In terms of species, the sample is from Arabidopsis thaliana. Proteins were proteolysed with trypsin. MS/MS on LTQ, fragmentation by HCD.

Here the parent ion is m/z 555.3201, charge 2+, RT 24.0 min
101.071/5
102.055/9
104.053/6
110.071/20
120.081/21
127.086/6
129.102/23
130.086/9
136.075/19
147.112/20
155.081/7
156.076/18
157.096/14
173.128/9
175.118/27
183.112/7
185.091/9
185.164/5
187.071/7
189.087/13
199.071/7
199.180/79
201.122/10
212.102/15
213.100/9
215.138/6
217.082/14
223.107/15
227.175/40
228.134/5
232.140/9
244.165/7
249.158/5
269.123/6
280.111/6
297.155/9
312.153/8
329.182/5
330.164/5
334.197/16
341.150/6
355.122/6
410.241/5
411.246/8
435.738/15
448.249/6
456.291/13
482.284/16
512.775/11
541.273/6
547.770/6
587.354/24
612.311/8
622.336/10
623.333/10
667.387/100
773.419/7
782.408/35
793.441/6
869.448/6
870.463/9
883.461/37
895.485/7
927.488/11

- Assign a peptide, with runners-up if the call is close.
  LLTDPNPALR (near certain)

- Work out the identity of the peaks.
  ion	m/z
y1	175.12
a2	199.18
b2	227.18
int(LTD-H2O)	312.15
int(LTD)	330.16
y6(2+)	334.20
y4	456.29
y6	667.39
y7	782.41
y8	883.46

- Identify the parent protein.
  Protein ACTIVITY OF BC1 COMPLEX KINASE 1, chloroplastic (ABC1K1, Q8RWG1), residues 545 to 554 (not unique: other genes encoding it, 3).

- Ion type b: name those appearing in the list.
  b2.

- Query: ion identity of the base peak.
  The ion y6 accounts for m/z 667.387: the last 6 residues (PNPALR), charge 1+.

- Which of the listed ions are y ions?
  y1, y4, y6, y7 and y8.